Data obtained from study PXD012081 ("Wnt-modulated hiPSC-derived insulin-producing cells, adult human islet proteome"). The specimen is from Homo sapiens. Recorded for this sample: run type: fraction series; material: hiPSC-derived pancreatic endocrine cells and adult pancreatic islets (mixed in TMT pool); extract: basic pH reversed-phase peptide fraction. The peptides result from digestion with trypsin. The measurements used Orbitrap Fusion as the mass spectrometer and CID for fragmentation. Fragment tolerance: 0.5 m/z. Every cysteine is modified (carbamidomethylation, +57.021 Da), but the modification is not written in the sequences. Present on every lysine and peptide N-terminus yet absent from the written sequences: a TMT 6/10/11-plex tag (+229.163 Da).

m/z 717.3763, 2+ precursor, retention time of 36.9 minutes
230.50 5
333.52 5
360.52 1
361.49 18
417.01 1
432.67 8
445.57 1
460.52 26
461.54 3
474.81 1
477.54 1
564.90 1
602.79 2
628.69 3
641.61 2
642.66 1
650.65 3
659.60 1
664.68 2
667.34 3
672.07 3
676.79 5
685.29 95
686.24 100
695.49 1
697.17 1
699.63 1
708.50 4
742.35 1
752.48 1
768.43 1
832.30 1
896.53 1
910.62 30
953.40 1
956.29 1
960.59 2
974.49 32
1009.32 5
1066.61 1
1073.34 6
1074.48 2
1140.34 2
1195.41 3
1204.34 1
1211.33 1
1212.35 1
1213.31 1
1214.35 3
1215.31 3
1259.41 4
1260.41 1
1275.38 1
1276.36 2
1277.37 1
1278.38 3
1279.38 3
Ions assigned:
y10: 974.49
b1 +M: 361.49
b2 +V: 460.52
b5 +PAG: 685.29
b8 +M[Oxidation]GA: 960.59
b5-H2O: 667.34
a1: 333.52
a2: 432.67
prec-H2O^2: 708.50
b2 M+1: 461.54
Peptide call: MVPAGM[Oxidation]GAGLER 99%
Mods: oxidation on M6 | Calculated mass: 1432.7369 Da | Mass error: +0.8 ppm | Bond coverage: 4 of 11 | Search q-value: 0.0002 | Protein: Heterogeneous nuclear ribonucleoprotein M (HNRNPM, P52272) | Protein positions: 532-543 | Taxon: Homo sapiens | Precursor neutral mass: 1432.738 Da | Order not fixed by the main ion series: P3-G5, M6-A8, G9-R12